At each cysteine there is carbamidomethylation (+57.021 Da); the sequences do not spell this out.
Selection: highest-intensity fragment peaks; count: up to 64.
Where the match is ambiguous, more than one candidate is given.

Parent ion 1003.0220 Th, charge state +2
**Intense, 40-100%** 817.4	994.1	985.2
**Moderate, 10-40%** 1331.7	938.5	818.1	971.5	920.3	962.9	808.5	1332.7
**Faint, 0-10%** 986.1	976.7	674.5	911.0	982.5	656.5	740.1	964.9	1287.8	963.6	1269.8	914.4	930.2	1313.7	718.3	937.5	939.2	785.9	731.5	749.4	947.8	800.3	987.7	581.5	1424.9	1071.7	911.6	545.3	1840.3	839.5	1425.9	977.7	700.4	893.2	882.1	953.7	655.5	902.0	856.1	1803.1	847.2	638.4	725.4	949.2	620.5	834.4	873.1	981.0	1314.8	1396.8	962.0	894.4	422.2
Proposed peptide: ELEK[Label:13C(6)15N(2)]R[Label:13C(6)15N(4)]PYAPGQHGPNQR[Label:13C(6)15N(4)]
Confidence: 0.99
Modifications: a heavy SILAC label on K4, a heavy SILAC label on R5 and a heavy SILAC label on R17
Molecular formula: C67[13C]18H133N19[15N]10O26
Mass error: +0.5 ppm
Intensity explained: 51%
Backbone bonds with an ion: 8 of 16
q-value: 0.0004
Source protein: Small ribosomal subunit protein uS4 (rpsD, A6QHQ3)
Position in protein: 25-41
Taxon: Staphylococcus aureus
Fragment matches:
817.4  y14 2+
994.1  p-H2O 2+
1331.7  y12
938.5  y16 2+
1332.7  y12 isotope
674.5  b5
656.5  b5-H2O
1287.8  b11
1269.8  b11-H2O
1313.7  y12-H2O
718.3  y6
749.4  y13 2+
987.7  b8-H2O
581.5  y5
1424.9  b12
1071.7  y10
1425.9  b12 isotope
700.4  y6-H2O
882.1  y15 2+
1803.1  b16-H2O
1396.8  a12

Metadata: The sample was sourced from Staphylococcus aureus subsp. aureus str. Newman. Proteolysis: trypsin. Fragmented using CID. Fragment tolerance: 0.5 m/z.